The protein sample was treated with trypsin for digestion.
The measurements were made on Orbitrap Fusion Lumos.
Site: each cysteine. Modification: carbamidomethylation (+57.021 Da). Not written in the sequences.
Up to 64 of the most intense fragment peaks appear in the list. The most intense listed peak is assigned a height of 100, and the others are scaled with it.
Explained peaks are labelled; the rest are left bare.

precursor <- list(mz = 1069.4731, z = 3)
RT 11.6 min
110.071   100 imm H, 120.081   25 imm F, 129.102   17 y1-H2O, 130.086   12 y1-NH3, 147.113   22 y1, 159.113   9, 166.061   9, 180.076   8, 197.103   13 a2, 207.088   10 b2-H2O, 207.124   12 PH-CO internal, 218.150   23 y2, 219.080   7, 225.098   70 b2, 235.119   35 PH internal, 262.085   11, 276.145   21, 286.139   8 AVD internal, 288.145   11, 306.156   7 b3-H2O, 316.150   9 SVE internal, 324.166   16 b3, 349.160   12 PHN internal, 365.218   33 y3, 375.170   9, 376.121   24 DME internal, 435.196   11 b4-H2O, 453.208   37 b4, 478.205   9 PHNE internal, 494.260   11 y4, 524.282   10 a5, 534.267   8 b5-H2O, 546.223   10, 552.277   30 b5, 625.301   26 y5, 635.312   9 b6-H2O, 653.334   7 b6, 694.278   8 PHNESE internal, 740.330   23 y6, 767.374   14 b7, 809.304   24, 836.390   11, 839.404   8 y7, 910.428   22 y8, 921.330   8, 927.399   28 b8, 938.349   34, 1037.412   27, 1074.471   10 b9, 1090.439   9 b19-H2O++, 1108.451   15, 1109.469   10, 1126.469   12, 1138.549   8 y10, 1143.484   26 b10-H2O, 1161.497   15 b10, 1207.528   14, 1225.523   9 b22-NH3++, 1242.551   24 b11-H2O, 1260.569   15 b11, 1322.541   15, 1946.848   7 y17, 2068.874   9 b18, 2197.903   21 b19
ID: HSVEVTNCFSVPHNESEDEVAVDMEFAK, probability 0.99
Modifications: only the fixed ones
Calculated mass: 3205.3968 Da
Measured neutral mass: 3205.397 Da
Order not fixed by the main ion series: H1-S2, P12-D18